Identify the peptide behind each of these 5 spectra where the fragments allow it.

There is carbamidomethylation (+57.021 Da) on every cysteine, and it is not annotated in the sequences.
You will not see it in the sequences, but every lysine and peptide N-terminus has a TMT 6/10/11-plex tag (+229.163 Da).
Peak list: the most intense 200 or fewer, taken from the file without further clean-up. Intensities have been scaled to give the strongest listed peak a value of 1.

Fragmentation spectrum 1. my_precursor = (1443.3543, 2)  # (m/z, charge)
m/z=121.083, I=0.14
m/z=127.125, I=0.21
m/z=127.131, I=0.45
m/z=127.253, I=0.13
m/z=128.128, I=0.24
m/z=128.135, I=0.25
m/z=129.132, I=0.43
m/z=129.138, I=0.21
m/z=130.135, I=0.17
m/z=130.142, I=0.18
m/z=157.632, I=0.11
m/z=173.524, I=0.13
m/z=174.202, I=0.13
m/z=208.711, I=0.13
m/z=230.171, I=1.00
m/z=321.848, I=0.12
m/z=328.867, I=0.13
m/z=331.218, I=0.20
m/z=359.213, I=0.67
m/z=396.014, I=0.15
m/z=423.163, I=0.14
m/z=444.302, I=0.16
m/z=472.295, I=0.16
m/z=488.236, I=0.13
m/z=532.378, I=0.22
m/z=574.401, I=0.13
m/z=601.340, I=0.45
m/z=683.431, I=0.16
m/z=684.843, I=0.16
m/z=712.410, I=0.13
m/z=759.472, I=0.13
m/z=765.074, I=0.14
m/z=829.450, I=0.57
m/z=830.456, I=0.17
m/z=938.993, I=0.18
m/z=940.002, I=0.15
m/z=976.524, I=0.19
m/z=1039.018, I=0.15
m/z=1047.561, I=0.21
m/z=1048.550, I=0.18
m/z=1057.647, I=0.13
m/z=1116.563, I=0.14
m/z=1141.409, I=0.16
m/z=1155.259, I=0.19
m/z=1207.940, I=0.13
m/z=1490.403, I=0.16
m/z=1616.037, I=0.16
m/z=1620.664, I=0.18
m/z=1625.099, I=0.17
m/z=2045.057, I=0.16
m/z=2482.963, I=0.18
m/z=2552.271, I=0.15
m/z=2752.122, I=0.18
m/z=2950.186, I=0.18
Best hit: EIELDFAVPLKDVTVPEKR [90%]
Share of listed intensity explained: 57%; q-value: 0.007; Taxon: Mus musculus
Marked peaks:
m/z 532.378: y_2+
m/z 1057.647: y_7+
m/z 359.213: b_1+
m/z 472.295: b_2+
m/z 601.340: b_3+
m/z 829.450: b_5+
m/z 976.524: b_6+
m/z 1047.561: b_7+
m/z 331.218: a_1+
m/z 444.302: a_2+
m/z 683.431: internal PLKD
m/z 230.171: tag ion
m/z 127.125: reporter ion
m/z 127.131: reporter ion
m/z 128.128: reporter ion
m/z 128.135: reporter ion
m/z 129.132: reporter ion
m/z 129.138: reporter ion
m/z 130.135: reporter ion
m/z 130.142: reporter ion
m/z 830.456: b_5+ M+1

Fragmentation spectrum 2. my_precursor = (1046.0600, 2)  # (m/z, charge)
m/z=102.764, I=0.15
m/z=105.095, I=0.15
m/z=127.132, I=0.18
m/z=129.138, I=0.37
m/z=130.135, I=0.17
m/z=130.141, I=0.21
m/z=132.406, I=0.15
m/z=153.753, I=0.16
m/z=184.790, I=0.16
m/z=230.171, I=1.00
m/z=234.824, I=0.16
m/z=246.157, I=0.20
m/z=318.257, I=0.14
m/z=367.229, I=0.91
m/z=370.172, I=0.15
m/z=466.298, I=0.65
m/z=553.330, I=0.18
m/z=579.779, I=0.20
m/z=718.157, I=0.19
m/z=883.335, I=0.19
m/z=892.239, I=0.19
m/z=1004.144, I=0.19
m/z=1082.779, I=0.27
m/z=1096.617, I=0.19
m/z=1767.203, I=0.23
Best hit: HVSPAGAAVGVPLSEDEAR [60%]; else anything else [40%]
Marked peaks:
m/z 246.157: y_2+
m/z 367.229: b_1+
m/z 466.298: b_2+
m/z 553.330: b_3+
m/z 230.171: tag ion
m/z 127.132: reporter ion
m/z 129.138: reporter ion
m/z 130.135: reporter ion
m/z 130.141: reporter ion

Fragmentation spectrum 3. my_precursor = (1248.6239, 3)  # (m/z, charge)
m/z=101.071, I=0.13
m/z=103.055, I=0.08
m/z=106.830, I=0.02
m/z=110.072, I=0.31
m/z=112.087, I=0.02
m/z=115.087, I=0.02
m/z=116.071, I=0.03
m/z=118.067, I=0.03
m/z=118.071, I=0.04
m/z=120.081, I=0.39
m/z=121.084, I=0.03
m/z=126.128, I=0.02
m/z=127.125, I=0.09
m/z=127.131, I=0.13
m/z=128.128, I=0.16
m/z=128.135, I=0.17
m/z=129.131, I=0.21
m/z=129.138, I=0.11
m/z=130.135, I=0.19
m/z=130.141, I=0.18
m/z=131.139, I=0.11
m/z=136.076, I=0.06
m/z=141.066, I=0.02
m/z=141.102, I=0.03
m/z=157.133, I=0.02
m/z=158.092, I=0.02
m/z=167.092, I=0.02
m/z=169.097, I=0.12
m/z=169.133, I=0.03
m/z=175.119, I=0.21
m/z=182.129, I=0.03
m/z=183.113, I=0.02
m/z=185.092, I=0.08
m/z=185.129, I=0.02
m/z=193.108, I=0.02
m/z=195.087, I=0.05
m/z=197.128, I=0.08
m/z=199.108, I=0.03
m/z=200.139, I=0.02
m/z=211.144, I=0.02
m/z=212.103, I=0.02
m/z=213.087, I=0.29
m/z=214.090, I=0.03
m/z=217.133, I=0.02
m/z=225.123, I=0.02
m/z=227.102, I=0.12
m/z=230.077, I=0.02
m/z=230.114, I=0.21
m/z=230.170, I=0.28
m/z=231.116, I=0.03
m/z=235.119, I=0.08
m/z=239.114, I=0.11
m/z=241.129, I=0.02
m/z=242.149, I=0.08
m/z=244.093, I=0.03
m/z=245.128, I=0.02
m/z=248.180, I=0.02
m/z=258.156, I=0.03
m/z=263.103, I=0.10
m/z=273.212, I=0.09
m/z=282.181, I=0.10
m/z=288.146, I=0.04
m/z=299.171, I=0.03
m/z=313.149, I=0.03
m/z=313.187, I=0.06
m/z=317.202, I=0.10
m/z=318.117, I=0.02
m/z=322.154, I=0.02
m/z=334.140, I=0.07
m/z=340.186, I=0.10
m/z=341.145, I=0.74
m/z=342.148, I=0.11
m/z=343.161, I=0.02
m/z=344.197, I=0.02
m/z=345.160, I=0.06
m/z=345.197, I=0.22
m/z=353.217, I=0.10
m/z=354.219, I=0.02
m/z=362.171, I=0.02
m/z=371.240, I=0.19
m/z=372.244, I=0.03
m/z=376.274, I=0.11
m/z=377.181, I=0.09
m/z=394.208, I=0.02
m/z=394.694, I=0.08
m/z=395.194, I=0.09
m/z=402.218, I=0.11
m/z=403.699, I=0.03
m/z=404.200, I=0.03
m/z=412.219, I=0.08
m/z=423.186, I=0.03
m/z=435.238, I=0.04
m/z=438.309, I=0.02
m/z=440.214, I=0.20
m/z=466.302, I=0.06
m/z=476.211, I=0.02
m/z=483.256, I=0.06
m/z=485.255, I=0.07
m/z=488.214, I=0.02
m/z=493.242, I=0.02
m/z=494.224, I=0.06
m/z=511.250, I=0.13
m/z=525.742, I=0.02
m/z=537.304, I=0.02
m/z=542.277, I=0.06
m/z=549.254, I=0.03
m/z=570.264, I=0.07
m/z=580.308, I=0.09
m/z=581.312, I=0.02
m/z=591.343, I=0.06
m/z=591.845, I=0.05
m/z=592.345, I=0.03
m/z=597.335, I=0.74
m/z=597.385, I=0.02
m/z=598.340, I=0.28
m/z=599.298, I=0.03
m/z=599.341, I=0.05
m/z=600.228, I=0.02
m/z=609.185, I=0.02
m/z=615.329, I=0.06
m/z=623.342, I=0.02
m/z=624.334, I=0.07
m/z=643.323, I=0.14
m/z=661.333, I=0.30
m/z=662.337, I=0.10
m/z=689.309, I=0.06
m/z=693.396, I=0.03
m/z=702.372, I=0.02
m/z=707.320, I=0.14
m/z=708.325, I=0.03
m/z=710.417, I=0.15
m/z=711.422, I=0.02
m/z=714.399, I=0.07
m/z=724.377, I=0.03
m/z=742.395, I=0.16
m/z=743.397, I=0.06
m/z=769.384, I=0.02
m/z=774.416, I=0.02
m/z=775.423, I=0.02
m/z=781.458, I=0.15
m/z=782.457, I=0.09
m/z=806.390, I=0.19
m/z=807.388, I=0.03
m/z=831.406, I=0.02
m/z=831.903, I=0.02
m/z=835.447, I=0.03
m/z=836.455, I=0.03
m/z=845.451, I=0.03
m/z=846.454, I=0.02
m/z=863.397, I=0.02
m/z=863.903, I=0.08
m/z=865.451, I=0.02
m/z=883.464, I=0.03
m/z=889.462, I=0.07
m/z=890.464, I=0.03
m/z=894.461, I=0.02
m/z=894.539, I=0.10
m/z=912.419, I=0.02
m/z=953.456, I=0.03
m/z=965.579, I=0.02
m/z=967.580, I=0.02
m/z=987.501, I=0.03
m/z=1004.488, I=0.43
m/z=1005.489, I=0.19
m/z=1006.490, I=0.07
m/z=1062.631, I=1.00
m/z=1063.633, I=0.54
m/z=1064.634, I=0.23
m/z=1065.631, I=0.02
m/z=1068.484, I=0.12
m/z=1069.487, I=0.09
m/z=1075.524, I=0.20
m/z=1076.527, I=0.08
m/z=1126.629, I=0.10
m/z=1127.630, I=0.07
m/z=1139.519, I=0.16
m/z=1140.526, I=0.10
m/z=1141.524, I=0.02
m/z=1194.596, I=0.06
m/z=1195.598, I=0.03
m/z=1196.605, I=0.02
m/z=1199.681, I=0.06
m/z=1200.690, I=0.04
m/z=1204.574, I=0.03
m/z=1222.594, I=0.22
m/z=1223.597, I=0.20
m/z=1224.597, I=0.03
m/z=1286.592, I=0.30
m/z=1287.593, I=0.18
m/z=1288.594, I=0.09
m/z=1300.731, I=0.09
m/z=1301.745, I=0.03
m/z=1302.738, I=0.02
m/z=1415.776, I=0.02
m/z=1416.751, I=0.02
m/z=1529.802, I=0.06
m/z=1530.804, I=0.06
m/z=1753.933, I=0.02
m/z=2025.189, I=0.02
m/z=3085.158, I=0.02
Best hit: DGM(ox)GTVFDAFPDQVAIQLNDTHPALAIPELM(ox)R [90%]
Share of listed intensity explained: 75%; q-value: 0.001; Taxon: Mus musculus
Marked peaks:
m/z 175.119: y_1+
m/z 322.154: y_2+
m/z 435.238: y_3+
m/z 661.333: y_5+
m/z 774.416: y_6+
m/z 845.451: y_7+
m/z 1126.629: y_10+
m/z 345.197: b_1+
m/z 402.218: b_2+
m/z 549.254: b_3+
m/z 707.320: b_5+
m/z 806.390: b_6+
m/z 953.456: b_7+
m/z 1068.484: b_8+
m/z 1139.519: b_9+
m/z 1286.592: b_10+
m/z 158.092: y_1-NH3+
m/z 258.156: y_2-CH4SO+
m/z 371.240: y_3-CH4SO+
m/z 597.335: y_5-CH4SO+
m/z 643.323: y_5-H2O+
m/z 710.417: y_6-CH4SO+
m/z 781.458: y_7-CH4SO+
m/z 894.539: y_8-CH4SO+
m/z 965.579: y_9-CH4SO+
m/z 1062.631: y_10-CH4SO+
m/z 1199.681: y_11-CH4SO+
m/z 623.342: y_11-H2O++
m/z 1300.731: y_12-CH4SO+
m/z 1529.802: y_14-CH4SO+
m/z 485.255: b_3-CH4SO+
m/z 542.277: b_4-CH4SO+
m/z 689.309: b_5-H2O+
m/z 742.395: b_6-CH4SO+
m/z 889.462: b_7-CH4SO+
m/z 1004.488: b_8-CH4SO+
m/z 1075.524: b_9-CH4SO+
m/z 1222.594: b_10-CH4SO+
m/z 317.202: a_1+
m/z 282.181: internal PAL
m/z 299.171: internal QVA
m/z 313.187: internal AIQ
m/z 334.140: internal FDA
m/z 340.186: internal IPE
m/z 341.145: internal PDQ
m/z 343.161: internal DQV
m/z 353.217: internal PALA
m/z 362.171: internal VFD
m/z 440.214: internal PDQV
m/z 466.302: internal PALAI
m/z 488.214: internal FPDQ
m/z 511.250: internal PDQVA
m/z 624.334: internal PDQVAI
m/z 101.071: imm Q
m/z 110.072: imm H
m/z 112.087: imm R-NH3
m/z 120.081: imm F
m/z 230.170: tag ion
m/z 126.128: reporter ion
m/z 127.125: reporter ion
m/z 127.131: reporter ion
m/z 128.128: reporter ion
m/z 128.135: reporter ion
m/z 129.131: reporter ion
m/z 129.138: reporter ion
m/z 130.135: reporter ion
m/z 130.141: reporter ion
m/z 131.139: reporter ion
m/z 121.084: imm F M+1
m/z 342.148: internal PDQ M+1
m/z 354.219: internal PALA M+1
m/z 372.244: y_3-CH4SO+ M+1
m/z 598.340: y_5-CH4SO+ M+1
m/z 599.341: y_5-CH4SO+ M+2
m/z 662.337: y_5+ M+1
m/z 708.325: b_5+ M+1
m/z 711.422: y_6-CH4SO+ M+1
m/z 743.397: b_6-CH4SO+ M+1
m/z 775.423: y_6+ M+1
m/z 782.457: y_7-CH4SO+ M+1
m/z 807.388: b_6+ M+1
m/z 846.454: y_7+ M+1
m/z 890.464: b_7-CH4SO+ M+1
m/z 1005.489: b_8-CH4SO+ M+1
m/z 1006.490: b_8-CH4SO+ M+2
m/z 1063.633: y_10-CH4SO+ M+1
m/z 1064.634: y_10-CH4SO+ M+2
m/z 1065.631: y_10-CH4SO+ M+3
m/z 1069.487: b_8+ M+1
m/z 1076.527: b_9-CH4SO+ M+1
m/z 1127.630: y_10+ M+1
m/z 1140.526: b_9+ M+1
m/z 1141.524: b_9+ M+2
m/z 1200.690: y_11-CH4SO+ M+1
m/z 1223.597: b_10-CH4SO+ M+1
m/z 1224.597: b_10-CH4SO+ M+2
m/z 1287.593: b_10+ M+1
m/z 1288.594: b_10+ M+2
m/z 1301.745: y_12-CH4SO+ M+1
m/z 1302.738: y_12-CH4SO+ M+2
m/z 1530.804: y_14-CH4SO+ M+1

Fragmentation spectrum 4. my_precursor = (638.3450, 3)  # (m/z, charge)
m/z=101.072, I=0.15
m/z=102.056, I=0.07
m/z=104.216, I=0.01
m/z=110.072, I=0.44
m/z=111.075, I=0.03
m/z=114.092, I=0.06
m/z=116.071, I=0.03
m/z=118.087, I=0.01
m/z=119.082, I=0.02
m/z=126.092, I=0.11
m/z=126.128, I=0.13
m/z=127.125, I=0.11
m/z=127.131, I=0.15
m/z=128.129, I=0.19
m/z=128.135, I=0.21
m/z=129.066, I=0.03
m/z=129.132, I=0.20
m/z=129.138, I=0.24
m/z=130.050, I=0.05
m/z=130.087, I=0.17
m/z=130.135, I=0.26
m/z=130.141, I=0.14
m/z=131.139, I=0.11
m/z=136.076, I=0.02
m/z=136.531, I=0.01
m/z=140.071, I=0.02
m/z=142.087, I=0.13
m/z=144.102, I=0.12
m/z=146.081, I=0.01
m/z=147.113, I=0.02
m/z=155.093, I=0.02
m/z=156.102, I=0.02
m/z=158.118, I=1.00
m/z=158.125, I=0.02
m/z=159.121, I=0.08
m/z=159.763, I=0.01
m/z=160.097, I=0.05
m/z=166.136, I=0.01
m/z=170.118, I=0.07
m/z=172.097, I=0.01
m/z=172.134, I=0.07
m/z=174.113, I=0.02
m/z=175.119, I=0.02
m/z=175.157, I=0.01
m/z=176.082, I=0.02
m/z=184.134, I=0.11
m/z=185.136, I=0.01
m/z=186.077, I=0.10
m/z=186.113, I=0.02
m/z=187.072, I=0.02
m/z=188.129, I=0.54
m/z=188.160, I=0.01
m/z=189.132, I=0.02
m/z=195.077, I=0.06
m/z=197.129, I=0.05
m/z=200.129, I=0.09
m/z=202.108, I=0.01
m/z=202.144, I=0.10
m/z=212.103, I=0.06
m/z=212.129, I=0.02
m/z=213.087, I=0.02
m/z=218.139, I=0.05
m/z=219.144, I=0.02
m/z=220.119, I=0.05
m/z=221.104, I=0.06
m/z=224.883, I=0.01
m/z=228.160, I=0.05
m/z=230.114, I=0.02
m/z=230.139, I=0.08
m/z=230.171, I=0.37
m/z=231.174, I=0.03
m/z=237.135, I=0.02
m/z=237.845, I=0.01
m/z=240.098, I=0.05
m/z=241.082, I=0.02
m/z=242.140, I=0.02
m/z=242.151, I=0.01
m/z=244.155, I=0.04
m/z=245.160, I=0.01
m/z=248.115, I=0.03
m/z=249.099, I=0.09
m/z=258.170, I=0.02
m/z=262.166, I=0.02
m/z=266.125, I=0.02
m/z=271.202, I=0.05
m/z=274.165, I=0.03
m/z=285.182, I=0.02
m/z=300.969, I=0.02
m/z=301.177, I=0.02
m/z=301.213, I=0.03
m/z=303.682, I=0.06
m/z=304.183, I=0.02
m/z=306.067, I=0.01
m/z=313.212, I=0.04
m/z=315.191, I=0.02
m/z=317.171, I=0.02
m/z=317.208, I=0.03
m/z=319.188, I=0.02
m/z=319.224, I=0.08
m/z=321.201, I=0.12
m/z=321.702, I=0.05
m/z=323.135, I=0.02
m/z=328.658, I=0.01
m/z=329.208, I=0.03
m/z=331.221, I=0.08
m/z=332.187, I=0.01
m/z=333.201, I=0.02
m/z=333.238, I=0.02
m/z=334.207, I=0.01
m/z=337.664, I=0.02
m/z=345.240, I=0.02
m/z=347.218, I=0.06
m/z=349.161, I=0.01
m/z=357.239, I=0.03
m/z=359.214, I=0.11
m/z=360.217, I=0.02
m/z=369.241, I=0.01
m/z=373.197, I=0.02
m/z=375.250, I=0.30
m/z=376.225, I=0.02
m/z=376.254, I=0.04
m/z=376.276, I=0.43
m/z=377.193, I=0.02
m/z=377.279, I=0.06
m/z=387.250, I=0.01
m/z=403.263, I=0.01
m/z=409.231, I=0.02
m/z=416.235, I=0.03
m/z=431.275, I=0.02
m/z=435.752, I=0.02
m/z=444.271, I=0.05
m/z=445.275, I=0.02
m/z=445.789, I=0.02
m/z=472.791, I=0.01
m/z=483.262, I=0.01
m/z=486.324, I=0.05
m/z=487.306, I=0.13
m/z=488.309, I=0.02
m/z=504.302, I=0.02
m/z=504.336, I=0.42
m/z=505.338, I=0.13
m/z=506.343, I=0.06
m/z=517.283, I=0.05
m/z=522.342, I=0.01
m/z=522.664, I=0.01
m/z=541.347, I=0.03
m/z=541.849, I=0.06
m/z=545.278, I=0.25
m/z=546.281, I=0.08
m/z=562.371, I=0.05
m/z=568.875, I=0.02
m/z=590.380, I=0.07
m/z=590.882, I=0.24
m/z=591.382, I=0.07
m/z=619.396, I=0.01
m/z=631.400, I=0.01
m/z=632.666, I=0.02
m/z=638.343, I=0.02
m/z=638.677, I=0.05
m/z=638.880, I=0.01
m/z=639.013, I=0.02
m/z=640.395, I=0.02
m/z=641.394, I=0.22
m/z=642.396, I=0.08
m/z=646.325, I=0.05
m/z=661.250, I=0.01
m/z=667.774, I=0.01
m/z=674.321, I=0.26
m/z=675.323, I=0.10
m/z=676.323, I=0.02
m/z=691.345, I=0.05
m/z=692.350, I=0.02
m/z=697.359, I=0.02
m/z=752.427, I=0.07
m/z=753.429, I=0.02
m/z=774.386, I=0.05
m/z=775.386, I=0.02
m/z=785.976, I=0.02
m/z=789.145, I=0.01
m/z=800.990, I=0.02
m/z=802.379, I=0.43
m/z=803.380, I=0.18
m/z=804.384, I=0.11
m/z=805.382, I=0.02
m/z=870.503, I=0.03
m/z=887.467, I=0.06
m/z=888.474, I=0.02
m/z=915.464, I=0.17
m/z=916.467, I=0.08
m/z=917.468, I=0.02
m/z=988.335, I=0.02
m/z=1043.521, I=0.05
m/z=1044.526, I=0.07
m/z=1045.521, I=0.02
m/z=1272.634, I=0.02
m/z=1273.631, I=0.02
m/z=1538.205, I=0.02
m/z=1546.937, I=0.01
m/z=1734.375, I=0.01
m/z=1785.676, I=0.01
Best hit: EGEEQLQTQHQK [99%]
Share of listed intensity explained: 53%; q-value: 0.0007; Taxon: Mus musculus
Marked peaks:
m/z 376.276: y_1+
m/z 504.336: y_2+
m/z 641.394: y_3+
m/z 321.201: y_3++
m/z 870.503: y_5+
m/z 435.752: y_5++
m/z 359.214: b_1+
m/z 416.235: b_2+
m/z 545.278: b_3+
m/z 674.321: b_4+
m/z 802.379: b_5+
m/z 915.464: b_6+
m/z 1043.521: b_7+
m/z 1272.634: b_9+
m/z 486.324: y_2-H2O+
m/z 487.306: y_2-NH3+
m/z 244.155: y_2-NH3++
m/z 752.427: y_4-NH3+
m/z 331.221: a_1+
m/z 517.283: a_3+
m/z 646.325: a_4+
m/z 774.386: a_5+
m/z 887.467: a_6+
m/z 632.666: prec-NH3+++
m/z 638.343: prec+++
m/z 101.072: imm Q
m/z 102.056: imm E
m/z 110.072: imm H
m/z 230.171: tag ion
m/z 126.128: reporter ion
m/z 127.125: reporter ion
m/z 127.131: reporter ion
m/z 128.129: reporter ion
m/z 128.135: reporter ion
m/z 129.132: reporter ion
m/z 129.138: reporter ion
m/z 130.135: reporter ion
m/z 130.141: reporter ion
m/z 131.139: reporter ion
m/z 111.075: imm H M+1
m/z 231.174: tag ion M+1
m/z 321.702: y_3++ M+1
m/z 360.217: b_1+ M+1
m/z 377.279: y_1+ M+1
m/z 488.309: y_2-NH3+ M+1
m/z 505.338: y_2+ M+1
m/z 506.343: y_2+ M+2
m/z 546.281: b_3+ M+1
m/z 642.396: y_3+ M+1
m/z 675.323: b_4+ M+1
m/z 676.323: b_4+ M+2
m/z 753.429: y_4-NH3+ M+1
m/z 775.386: a_5+ M+1
m/z 803.380: b_5+ M+1
m/z 804.384: b_5+ M+2
m/z 805.382: b_5+ M+3
m/z 888.474: a_6+ M+1
m/z 916.467: b_6+ M+1
m/z 917.468: b_6+ M+2
m/z 1044.526: b_7+ M+1
m/z 1045.521: b_7+ M+2
m/z 1273.631: b_9+ M+1

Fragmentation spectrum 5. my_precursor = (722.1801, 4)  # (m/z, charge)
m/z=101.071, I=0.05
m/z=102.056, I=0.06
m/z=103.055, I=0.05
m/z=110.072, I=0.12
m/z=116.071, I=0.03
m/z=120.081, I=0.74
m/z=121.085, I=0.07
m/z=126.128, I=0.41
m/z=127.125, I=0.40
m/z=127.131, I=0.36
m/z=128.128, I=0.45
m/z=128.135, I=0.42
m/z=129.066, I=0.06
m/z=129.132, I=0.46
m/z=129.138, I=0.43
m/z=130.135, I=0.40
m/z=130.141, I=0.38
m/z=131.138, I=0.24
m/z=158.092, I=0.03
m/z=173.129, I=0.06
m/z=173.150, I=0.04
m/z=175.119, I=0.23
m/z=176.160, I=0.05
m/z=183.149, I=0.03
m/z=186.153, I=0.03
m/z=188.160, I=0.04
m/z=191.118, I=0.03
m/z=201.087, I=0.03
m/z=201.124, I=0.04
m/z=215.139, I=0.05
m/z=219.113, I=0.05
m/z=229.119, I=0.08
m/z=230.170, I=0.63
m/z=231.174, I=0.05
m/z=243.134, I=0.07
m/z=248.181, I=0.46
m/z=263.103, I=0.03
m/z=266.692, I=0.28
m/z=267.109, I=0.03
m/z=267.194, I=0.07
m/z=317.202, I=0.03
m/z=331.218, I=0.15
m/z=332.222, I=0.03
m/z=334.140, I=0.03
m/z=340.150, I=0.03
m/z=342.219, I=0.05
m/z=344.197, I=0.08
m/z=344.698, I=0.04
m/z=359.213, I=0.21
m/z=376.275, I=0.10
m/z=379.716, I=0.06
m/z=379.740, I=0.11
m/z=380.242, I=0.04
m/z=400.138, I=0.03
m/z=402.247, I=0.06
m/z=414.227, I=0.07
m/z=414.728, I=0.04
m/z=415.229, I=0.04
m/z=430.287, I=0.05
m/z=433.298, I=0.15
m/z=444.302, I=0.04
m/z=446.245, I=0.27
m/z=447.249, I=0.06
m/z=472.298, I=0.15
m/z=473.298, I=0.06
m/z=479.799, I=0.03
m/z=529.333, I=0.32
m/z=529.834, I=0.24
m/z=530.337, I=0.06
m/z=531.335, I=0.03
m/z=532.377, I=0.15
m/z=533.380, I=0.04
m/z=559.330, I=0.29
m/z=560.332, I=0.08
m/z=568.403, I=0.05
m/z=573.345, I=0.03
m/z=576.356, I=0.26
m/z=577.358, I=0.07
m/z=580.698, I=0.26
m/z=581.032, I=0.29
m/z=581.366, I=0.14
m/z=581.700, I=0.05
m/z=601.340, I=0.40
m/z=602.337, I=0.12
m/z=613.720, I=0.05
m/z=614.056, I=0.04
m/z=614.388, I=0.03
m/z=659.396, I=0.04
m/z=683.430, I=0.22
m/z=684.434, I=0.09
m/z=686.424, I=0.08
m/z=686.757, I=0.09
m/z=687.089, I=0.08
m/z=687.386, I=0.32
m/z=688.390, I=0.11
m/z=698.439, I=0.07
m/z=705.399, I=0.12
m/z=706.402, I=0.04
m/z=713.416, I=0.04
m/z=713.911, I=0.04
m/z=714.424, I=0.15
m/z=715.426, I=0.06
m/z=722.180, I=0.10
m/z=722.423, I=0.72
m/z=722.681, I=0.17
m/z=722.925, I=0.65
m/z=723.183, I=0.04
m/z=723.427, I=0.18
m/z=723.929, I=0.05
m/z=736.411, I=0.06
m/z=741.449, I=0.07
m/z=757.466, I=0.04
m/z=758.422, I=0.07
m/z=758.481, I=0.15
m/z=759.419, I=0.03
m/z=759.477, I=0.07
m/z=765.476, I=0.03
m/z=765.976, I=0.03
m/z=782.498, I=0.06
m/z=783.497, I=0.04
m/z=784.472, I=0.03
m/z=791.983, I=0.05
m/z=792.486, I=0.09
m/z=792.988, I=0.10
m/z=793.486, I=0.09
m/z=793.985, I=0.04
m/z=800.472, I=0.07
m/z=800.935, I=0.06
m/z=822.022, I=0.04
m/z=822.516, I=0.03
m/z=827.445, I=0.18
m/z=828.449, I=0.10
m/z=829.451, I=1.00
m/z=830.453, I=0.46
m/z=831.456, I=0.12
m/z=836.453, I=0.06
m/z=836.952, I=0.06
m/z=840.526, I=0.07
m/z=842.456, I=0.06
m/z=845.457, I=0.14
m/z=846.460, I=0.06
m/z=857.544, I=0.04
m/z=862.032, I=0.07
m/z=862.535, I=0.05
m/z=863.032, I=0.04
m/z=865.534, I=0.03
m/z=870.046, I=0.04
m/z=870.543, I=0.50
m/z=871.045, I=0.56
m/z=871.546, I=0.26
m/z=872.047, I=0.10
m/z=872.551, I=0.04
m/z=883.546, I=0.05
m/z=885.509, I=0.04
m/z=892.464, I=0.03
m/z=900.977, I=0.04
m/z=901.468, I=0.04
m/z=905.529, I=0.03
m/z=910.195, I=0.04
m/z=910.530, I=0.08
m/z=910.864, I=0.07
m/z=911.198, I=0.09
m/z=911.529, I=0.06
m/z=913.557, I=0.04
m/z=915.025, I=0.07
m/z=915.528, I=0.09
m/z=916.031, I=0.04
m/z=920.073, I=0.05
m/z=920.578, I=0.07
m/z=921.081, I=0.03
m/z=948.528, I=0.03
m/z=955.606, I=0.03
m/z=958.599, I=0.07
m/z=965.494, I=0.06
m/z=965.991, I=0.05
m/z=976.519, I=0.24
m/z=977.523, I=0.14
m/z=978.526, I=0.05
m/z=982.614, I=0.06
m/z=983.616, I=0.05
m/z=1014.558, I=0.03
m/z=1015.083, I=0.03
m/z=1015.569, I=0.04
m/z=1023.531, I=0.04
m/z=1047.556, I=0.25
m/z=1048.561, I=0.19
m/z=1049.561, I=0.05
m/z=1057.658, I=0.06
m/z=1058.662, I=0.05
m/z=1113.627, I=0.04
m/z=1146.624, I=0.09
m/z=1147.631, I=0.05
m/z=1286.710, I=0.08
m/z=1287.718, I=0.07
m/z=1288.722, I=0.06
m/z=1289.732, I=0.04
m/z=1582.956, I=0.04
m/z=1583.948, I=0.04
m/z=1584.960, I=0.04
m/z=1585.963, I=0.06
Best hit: EIELDFAVPLKDVTVPEKR [99%]
Share of listed intensity explained: 63%; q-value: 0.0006; Taxon: Mus musculus
Marked peaks:
m/z 175.119: y_1+
m/z 532.377: y_2+
m/z 266.692: y_2++
m/z 379.740: y_4++
m/z 857.544: y_5+
m/z 479.799: y_6++
m/z 1057.658: y_7+
m/z 529.333: y_7++
m/z 765.476: y_9++
m/z 822.022: y_10++
m/z 870.543: y_11++
m/z 580.698: y_11+++
m/z 920.073: y_12++
m/z 613.720: y_12+++
m/z 686.424: y_14+++
m/z 359.213: b_1+
m/z 472.298: b_2+
m/z 601.340: b_3+
m/z 714.424: b_4+
m/z 829.451: b_5+
m/z 976.519: b_6+
m/z 1047.556: b_7+
m/z 1146.624: b_8+
m/z 915.025: b_12++
m/z 1015.083: b_14++
m/z 158.092: y_1-NH3+
m/z 741.449: y_4-NH3+
m/z 862.032: y_11-NH3++
m/z 444.302: a_2+
m/z 573.345: a_3+
m/z 948.528: a_6+
m/z 722.180: prec++++
m/z 173.129: internal VT-CO
m/z 191.118: internal FA-CO
m/z 201.124: internal VT
m/z 215.139: internal IE-CO
m/z 219.113: internal FA
m/z 229.119: internal LD
m/z 243.134: internal IE
m/z 263.103: internal DF
m/z 334.140: internal DFA
m/z 568.403: internal PLK
m/z 683.430: internal PLKD
m/z 782.498: internal PLKDV
m/z 883.546: internal PLKDVT
m/z 102.056: imm E
m/z 120.081: imm F
m/z 230.170: tag ion
m/z 126.128: reporter ion
m/z 127.125: reporter ion
m/z 127.131: reporter ion
m/z 128.128: reporter ion
m/z 128.135: reporter ion
m/z 129.132: reporter ion
m/z 129.138: reporter ion
m/z 130.135: reporter ion
m/z 130.141: reporter ion
m/z 131.138: reporter ion
m/z 121.085: imm F M+1
m/z 231.174: tag ion M+1
m/z 267.194: y_2++ M+1
m/z 380.242: y_4++ M+1
m/z 473.298: b_2+ M+1
m/z 529.834: y_7++ M+1
m/z 530.337: y_7++ M+2
m/z 533.380: y_2+ M+1
m/z 581.032: y_11+++ M+1
m/z 581.366: y_11+++ M+2
m/z 581.700: y_11+++ M+3
m/z 614.056: y_12+++ M+1
m/z 614.388: y_12+++ M+2
m/z 684.434: internal PLKD M+1
m/z 686.757: y_14+++ M+1
m/z 687.089: y_14+++ M+2
m/z 715.426: b_4+ M+1
m/z 765.976: y_9++ M+1
m/z 783.497: internal PLKDV M+1
m/z 830.453: b_5+ M+1
m/z 831.456: b_5+ M+2
m/z 862.535: y_11-NH3++ M+1
m/z 863.032: y_11-NH3++ M+2
m/z 871.045: y_11++ M+1
m/z 871.546: y_11++ M+2
m/z 872.047: y_11++ M+3
m/z 915.528: b_12++ M+1
m/z 916.031: b_12++ M+2
m/z 920.578: y_12++ M+1
m/z 921.081: y_12++ M+2
m/z 977.523: b_6+ M+1
m/z 978.526: b_6+ M+2
m/z 1048.561: b_7+ M+1
m/z 1049.561: b_7+ M+2
m/z 1058.662: y_7+ M+1
m/z 1147.631: b_8+ M+1

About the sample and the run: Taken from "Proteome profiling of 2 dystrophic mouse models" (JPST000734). In terms of species, the sample is from Mus musculus. The protein sample was treated with trypsin for digestion. Fragmentation: HCD; instrument: Q Exactive.